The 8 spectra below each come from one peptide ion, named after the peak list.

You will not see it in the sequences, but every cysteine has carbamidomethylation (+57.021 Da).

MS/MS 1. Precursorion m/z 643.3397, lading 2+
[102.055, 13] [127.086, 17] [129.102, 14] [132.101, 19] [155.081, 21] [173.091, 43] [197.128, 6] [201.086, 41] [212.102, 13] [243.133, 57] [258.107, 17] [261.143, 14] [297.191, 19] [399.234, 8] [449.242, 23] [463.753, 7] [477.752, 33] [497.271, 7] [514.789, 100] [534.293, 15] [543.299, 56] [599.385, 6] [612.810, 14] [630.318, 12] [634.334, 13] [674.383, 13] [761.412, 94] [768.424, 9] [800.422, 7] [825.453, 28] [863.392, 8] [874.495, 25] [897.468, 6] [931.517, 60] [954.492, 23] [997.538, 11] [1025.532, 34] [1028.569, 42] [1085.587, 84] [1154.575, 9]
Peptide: AEGPGLSRTGVEL
Match confidence: very high, 99%
Error: -2.0 ppm
Explained intensity: 78%
Marked peaks: 132.101 [y_1], 261.143 [y_2], 674.383 [y_6], 761.412 [y_7], 874.495 [y_8], 931.517 [y_9], 1028.569 [y_10], 514.789 [y_10^2], 1085.587 [y_11], 543.299 [y_11^2], 201.086 [b_2], 258.107 [b_3], 1025.532 [b_11], 1154.575 [b_12], 243.133 [y_2-H2O], 534.293 [y_11-H2O^2], 173.091 [a_2], 997.538 [a_11], 634.334 [precursor-H2O^2], 127.086 [internal GP-CO], 155.081 [internal GP], 212.102 [internal GPG], 102.055 [imm(E)]

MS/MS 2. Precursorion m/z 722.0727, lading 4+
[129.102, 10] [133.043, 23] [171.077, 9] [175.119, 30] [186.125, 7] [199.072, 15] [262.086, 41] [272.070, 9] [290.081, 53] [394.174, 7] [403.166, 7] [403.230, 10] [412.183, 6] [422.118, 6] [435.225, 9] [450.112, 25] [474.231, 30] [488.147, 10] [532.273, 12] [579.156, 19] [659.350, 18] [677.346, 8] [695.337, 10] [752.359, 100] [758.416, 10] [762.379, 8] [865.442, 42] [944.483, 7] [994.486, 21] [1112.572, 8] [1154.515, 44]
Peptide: [Acetyl]-FGTCHNLPGLFRCECEIGYELDR
Match confidence: high, 90%
Error: -4.0 ppm
Explained intensity: 73%
Marked peaks: 175.119 [y_1], 403.230 [y_3], 532.273 [y_4], 695.337 [y_5], 752.359 [y_6], 865.442 [y_7], 994.486 [y_8], 1154.515 [y_9], 262.086 [internal TC], 272.070 [internal CE-H2O], 290.081 [internal CE], 403.166 [internal CEI], 450.112 [internal CEC], 579.156 [internal CECE], 133.043 [imm(C(cam))]

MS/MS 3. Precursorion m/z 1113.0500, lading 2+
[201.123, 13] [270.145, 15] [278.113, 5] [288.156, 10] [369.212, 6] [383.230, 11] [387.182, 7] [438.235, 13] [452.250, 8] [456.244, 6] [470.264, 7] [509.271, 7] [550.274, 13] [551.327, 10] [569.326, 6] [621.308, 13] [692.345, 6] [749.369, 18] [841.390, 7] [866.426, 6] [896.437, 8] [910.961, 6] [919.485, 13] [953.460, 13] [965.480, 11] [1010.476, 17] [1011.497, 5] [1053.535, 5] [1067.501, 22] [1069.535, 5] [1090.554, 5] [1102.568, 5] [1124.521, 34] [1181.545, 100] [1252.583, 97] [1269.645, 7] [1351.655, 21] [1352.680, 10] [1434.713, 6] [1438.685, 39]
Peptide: [Carbamyl]-GGTKSISISVAGGGGGFGAAGGFGGR
Match confidence: very high, 98%
Error: -5.9 ppm
Explained intensity: 72%
Marked peaks: 550.274 [y_6], 621.308 [y_7], 692.345 [y_8], 749.369 [y_9], 896.437 [y_10], 953.460 [y_11], 1010.476 [y_12], 1067.501 [y_13], 1124.521 [y_14], 1181.545 [y_15], 1252.583 [y_16], 1351.655 [y_17], 1438.685 [y_18], 910.961 [y_22-H2O^2], 201.123 [internal SI], 270.145 [internal SIS-H2O], 288.156 [internal SIS]

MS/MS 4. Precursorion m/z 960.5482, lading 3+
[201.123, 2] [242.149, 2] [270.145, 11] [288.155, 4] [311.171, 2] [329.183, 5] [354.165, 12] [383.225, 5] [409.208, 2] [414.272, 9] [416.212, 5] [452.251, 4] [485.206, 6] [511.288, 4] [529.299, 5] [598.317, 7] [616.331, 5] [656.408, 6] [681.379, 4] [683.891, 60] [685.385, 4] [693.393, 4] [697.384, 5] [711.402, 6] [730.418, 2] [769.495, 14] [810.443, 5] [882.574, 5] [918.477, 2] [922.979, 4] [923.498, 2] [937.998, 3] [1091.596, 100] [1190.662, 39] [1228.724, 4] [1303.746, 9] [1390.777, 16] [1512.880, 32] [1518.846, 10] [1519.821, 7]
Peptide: YVLLSEKKISSIQSIVPALEIANAHR
Match confidence: high, 90%
Error: -1.8 ppm
Explained intensity: 49%
Marked peaks: 681.379 [y_6], 923.498 [y_8], 1091.596 [y_10], 1190.662 [y_11], 1303.746 [y_12], 1390.777 [y_13], 1518.846 [y_14], 201.123 [internal LS], 242.149 [internal IQ], 270.145 [internal ISS-H2O], 288.155 [internal ISS], 311.171 [internal SIQ-H2O], 329.183 [internal SIQ], 416.212 [internal SSIQ]

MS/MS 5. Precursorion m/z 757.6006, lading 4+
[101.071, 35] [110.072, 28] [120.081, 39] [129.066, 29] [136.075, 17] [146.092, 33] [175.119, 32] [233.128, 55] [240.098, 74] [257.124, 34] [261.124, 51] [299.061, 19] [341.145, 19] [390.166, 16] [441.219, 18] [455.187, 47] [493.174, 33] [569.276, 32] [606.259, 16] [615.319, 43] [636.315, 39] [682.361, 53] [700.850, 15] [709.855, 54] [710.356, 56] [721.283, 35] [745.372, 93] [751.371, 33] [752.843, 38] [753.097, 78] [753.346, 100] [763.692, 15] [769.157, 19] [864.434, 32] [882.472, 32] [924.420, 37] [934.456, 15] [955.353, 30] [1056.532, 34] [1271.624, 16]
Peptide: TGEKPYECIDCGKAFSQSSSLIQHER
Match confidence: high, 90%
Error: -4.3 ppm
Explained intensity: 60%
Marked peaks: 175.119 [y_1], 441.219 [y_3], 569.276 [y_4], 682.361 [y_5], 882.472 [y_7], 1056.532 [y_9], 1271.624 [y_11], 636.315 [y_11^2], 709.855 [y_12^2], 745.372 [y_13^2], 700.850 [y_12-H2O^2], 753.097 [precursor-H2O^4], 753.346 [precursor-NH3^4], 233.128 [internal PY-CO], 261.124 [internal PY], 390.166 [internal PYE], 101.071 [imm(Q)], 110.072 [imm(H)], 120.081 [imm(F)], 136.075 [imm(Y)], 710.356 [y_12^2 M+1]

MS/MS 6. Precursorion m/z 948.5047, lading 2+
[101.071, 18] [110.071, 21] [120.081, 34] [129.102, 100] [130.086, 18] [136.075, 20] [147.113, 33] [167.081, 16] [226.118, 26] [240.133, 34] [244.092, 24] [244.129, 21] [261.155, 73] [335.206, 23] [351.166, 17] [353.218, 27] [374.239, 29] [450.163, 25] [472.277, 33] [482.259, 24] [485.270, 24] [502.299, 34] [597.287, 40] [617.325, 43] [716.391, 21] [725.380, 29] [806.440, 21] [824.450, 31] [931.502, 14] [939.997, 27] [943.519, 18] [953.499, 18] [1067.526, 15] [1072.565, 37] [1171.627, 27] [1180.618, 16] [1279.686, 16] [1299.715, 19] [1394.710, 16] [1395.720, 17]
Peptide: [Gln->pyro-Glu]-QKLEDKVENLVDQLNK
Match confidence: very high, 99%
Error: -2.7 ppm
Explained intensity: 81%
Marked peaks: 147.113 [y_1], 261.155 [y_2], 374.239 [y_3], 502.299 [y_4], 617.325 [y_5], 716.391 [y_6], 943.519 [y_8], 1072.565 [y_9], 1171.627 [y_10], 1299.715 [y_11], 240.133 [b_2], 353.218 [b_3], 482.259 [b_4], 597.287 [b_5], 725.380 [b_6], 824.450 [b_7], 953.499 [b_8], 1067.526 [b_9], 1180.618 [b_10], 1279.686 [b_11], 1394.710 [b_12], 129.102 [y_1-H2O], 130.086 [y_1-NH3], 244.129 [y_2-NH3], 485.270 [y_4-NH3], 335.206 [b_3-H2O], 806.440 [b_7-H2O], 939.997 [precursor-NH3^2], 244.092 [internal EN], 101.071 [imm(Q)], 1395.720 [b_12 M+1]

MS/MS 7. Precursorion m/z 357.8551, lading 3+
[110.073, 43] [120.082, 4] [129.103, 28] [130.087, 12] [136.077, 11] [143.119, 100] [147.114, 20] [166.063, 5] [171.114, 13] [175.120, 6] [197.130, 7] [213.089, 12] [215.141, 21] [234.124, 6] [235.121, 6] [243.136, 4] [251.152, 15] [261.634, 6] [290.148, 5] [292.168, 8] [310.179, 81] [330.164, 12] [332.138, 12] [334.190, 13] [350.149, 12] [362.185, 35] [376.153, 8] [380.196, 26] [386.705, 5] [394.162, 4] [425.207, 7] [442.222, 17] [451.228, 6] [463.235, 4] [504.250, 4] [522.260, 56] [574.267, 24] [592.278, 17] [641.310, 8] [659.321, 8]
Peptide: GLELHPDYK
Match confidence: very high, 99%
Error: +3.5 ppm
Explained intensity: 85%
Marked peaks: 147.114 [y_1], 310.179 [y_2], 425.207 [y_3], 522.260 [y_4], 261.634 [y_4^2], 659.321 [y_5], 330.164 [y_5^2], 386.705 [y_6^2], 451.228 [y_7^2], 171.114 [b_2], 129.103 [y_1-H2O], 130.087 [y_1-NH3], 292.168 [y_2-H2O], 504.250 [y_4-H2O], 641.310 [y_5-H2O], 442.222 [y_7-H2O^2], 143.119 [a_2], 213.089 [internal PD], 215.141 [internal LE-CO], 235.121 [internal HP], 243.136 [internal LE], 251.152 [internal LH], 350.149 [internal HPD], 362.185 [internal ELH-H2O], 376.153 [internal PDY], 380.196 [internal ELH], 463.235 [internal LHPD], 110.073 [imm(H)], 136.077 [imm(Y)]

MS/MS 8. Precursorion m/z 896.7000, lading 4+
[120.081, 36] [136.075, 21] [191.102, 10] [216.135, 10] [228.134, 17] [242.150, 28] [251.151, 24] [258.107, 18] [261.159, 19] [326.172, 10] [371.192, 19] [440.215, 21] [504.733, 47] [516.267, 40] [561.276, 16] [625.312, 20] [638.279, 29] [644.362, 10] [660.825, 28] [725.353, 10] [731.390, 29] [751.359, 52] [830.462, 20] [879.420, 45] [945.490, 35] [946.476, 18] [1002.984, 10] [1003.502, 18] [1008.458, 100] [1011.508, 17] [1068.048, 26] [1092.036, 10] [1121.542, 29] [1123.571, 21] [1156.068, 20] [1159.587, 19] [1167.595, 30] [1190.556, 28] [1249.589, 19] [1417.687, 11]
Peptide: LHEEEIQELQAQIQEQHVQIDVDVSKPDLTA picked at isotope +1
Match confidence: high, 90%
Explained intensity: 85%
Marked peaks: 191.102 [y_2], 516.267 [y_5], 644.362 [y_6], 731.390 [y_7], 830.462 [y_8], 945.490 [y_9], 1159.587 [y_11], 1011.508 [y_18^2], 1068.048 [y_19^2], 1167.595 [y_21^2], 251.151 [b_2], 638.279 [b_5], 751.359 [b_6], 879.420 [b_7], 440.215 [b_7^2], 1008.458 [b_8], 504.733 [b_8^2], 1121.542 [b_9], 561.276 [b_9^2], 1249.589 [b_10], 625.312 [b_10^2], 660.825 [b_11^2], 1092.036 [b_18^2], 1156.068 [b_19^2], 1002.984 [y_18-NH3^2], 1123.571 [y_20-NH3^2], 1417.687 [b_24-H2O^2], 216.135 [internal SK], 228.134 [internal VQ], 242.150 [internal IQ], 258.107 [internal QE], 326.172 [internal PDL], 371.192 [internal EIQ]

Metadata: Sample source (organism): Homo sapiens. Fragmentation by HCD.